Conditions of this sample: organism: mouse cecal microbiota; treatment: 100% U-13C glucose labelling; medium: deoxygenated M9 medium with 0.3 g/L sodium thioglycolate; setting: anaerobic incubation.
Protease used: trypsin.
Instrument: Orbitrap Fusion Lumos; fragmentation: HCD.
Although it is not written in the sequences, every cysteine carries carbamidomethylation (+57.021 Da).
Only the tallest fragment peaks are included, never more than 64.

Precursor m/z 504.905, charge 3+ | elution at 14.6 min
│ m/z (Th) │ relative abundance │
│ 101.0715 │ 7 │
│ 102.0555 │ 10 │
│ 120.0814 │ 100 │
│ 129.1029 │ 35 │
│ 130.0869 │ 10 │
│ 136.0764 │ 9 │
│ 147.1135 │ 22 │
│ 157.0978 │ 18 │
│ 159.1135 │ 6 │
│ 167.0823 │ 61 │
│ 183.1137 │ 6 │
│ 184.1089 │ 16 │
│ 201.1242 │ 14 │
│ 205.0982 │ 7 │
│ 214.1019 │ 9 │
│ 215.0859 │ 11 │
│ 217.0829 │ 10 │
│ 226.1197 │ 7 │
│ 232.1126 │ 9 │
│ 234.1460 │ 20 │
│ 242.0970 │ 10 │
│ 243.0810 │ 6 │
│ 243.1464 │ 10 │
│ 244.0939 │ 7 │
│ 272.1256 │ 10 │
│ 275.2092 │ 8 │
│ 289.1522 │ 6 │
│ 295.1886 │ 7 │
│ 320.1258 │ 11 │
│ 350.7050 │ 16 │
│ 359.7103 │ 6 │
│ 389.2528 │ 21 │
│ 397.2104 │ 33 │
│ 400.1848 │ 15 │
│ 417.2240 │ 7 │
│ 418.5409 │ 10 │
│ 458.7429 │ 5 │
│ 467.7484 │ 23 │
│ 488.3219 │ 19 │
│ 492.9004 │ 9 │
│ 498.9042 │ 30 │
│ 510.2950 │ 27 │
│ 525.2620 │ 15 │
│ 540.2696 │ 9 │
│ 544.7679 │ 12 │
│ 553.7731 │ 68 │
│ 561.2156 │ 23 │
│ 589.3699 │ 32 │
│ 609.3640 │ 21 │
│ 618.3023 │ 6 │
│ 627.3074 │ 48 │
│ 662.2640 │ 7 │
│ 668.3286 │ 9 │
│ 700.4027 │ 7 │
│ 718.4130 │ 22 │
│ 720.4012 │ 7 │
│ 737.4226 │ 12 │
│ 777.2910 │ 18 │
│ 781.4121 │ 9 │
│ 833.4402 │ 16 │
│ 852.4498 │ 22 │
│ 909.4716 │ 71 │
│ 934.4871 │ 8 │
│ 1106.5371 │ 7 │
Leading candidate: QMFGDTDETVNKK
Estimated probability: 0.99
PTMs: none; Theoretical neutral mass: 1511.6926 Da; Explained intensity: 63%; Cleavages seen: 11 of 12; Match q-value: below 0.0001; Residues the ladder does not order: Q1-M2
Assigned peaks:
imm. F	120.0814
y10++	553.7731
y11++	627.3074
y1-H2O	129.1029
y5	589.3699
p-H2O+++	498.9042
y8++	467.7484
b5-H2O	561.2156
y1	147.1135
y6	718.4130
y3	389.2528
y4	488.3219
b7-H2O	777.2910
y7	833.4402
y6-H2O++	350.7050
y9++	525.2620
internal TV	201.1242
y10-H2O++	544.7679
internal FGD	320.1258
y1-NH3	130.0869
internal DT	217.0829
imm. E	102.0555
y11+++	418.5409
b2-H2O	242.0970
internal NK	243.1464
a2	232.1126
y2	275.2092
y8	934.4871
y5++	295.1886
a1	101.0715
y6-H2O	700.4027
internal FG	205.0982
y10	1106.5371
b6-H2O	662.2640
y7++	417.2240
internal TV-H2O	183.1137
y6++	359.7103
y11-H2O++	618.3023
b2-NH3	243.0810
y8-H2O++	458.7429